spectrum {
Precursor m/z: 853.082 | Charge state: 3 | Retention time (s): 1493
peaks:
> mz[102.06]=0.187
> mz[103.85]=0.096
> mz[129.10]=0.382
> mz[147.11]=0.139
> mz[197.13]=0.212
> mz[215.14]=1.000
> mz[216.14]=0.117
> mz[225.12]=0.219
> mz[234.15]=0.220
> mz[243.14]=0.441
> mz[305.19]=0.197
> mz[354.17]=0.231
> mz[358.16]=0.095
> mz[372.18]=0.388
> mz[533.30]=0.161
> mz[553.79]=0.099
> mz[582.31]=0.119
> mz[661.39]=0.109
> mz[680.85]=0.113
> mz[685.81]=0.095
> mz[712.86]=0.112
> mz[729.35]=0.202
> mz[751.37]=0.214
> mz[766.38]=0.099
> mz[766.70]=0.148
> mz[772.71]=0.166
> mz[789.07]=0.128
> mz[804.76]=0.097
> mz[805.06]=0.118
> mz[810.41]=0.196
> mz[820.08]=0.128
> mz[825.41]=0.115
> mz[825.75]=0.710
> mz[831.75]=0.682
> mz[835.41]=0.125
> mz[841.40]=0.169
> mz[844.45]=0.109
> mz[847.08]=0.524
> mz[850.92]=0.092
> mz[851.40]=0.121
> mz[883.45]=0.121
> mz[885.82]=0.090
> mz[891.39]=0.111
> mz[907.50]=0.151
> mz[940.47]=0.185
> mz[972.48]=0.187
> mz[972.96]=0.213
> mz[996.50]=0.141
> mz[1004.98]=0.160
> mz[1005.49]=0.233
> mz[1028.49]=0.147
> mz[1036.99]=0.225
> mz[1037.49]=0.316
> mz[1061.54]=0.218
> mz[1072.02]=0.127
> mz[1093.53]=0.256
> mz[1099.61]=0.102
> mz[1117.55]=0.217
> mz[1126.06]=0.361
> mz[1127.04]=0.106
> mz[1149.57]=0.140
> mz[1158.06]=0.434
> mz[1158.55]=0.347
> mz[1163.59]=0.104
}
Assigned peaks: 147.11 is y1 +K | 234.15 is y2 +S | 305.19 is y3 +A | 533.30 is y5 +EV | 661.39 is y6 +K | 907.50 is y8 +M[+15.9949]V | 553.79 is y10++ +AQ | 1163.59 is y11 +G | 582.31 is y11++ | 712.86 is y13++ +NM[+15.9949] | 850.92 is y15++ +FE | 972.48 is y17++ +DK | 1036.99 is y18++ +E | 1093.53 is y19++ +L | 1158.06 is y20++ +E | 243.14 is b2 +EI | 372.18 is b3 +E | 729.35 is b6 +LED | 1127.04 is b19++ | 129.10 is y1-H2O | 216.14 is y2-H2O | 940.47 is y17-CH4SO++ | 1028.49 is y18-NH3++ | 1061.54 is y19-CH4SO++ | 1126.06 is y20-CH4SO++ | 225.12 is b2-H2O | 354.17 is b3-H2O | 102.06 is a1 | 215.14 is a2 | 831.75 is prec-CH4SO+++ | 847.08 is prec-H2O+++ | 358.16 is internal-LED | 1037.49 is y18++ isotope
Best match: EIELEDKFENM[+15.9949]GAQM[+15.9949]VKEVASK
Probability correct: 99%
Modifications: oxidation on M11 and oxidation on M15
Theoretical neutral mass: 2556.2088 Da
Matched intensity: 62%
Cleavages seen: 15 of 21
Order not fixed by the main ion series: E1-I2, F8-E9, N10-M11, A13-Q14, M15-V16, E18-V19

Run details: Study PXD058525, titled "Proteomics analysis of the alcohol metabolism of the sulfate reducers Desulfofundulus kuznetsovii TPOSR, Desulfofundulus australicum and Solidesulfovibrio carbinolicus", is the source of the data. Sample details: material: cells; genotype: wild type; treatment: electron donor: ethanol; dose: 20 mM; medium: sulfate basal medium with cobalt and vitamin B12; time: mid-exponential phase. Protease for the digest: trypsin. How were the spectra acquired? On Orbitrap Exploris 480, using HCD.